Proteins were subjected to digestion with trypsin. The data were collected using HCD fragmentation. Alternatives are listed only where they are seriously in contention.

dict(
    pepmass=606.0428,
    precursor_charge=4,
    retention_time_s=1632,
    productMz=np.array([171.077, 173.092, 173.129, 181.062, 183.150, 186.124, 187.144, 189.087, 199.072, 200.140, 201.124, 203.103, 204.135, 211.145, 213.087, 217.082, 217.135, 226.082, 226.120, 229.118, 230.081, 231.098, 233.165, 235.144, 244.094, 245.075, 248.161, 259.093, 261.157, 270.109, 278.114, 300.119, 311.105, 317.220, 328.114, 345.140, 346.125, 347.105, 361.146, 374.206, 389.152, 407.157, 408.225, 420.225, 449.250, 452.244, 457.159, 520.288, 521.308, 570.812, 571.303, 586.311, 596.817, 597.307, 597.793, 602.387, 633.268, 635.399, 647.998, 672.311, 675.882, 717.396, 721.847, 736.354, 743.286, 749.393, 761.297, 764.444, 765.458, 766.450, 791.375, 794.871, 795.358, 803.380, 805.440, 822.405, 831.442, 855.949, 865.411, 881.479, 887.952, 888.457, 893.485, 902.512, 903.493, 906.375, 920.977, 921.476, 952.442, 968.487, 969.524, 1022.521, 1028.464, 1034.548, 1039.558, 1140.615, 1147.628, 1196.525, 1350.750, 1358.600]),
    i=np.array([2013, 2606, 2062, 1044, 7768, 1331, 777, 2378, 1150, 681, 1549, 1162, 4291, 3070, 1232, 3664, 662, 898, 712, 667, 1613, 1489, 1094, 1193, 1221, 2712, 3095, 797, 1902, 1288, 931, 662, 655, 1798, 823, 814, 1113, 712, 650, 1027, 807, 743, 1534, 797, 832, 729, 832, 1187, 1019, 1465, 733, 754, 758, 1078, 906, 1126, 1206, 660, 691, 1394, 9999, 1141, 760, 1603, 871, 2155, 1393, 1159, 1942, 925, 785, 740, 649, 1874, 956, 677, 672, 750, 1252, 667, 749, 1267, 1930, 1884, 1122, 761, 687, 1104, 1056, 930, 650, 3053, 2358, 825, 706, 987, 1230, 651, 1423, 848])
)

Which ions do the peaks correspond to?
675.88 -> y12^2 | 204.14 -> y2 | 173.09 -> b2 | 749.39 -> y13^2 | 765.46 -> y7 | 902.51 -> y8 | 317.22 -> y3 | 570.81 -> y10^2 | 1350.75 -> y12 | 761.30 -> b7 | 186.12 -> y2-18 | 270.11 -> b3-18 | 888.46 -> y15^2 M+1 | 520.29 -> y9^2 | 717.40 -> y13-64^2 | 602.39 -> y6 | 346.13 -> int. TDE | 1140.62 -> y10 | 743.29 -> b7-18 | 449.25 -> int. PLTH | 328.11 -> int. TDE-18 | 345.14 -> int. TEN | 586.31 -> int. PLTHH | 855.95 -> y15-64^2 | 887.95 -> y15^2 | 407.16 -> int. ENY | 1039.56 -> y9

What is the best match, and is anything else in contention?
* ATDETENYM(ox)PLTHHYATLLGK (99%)

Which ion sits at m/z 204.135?
Identity of m/z 204.135: y2 - the last 2 residues (GK), charge 1+.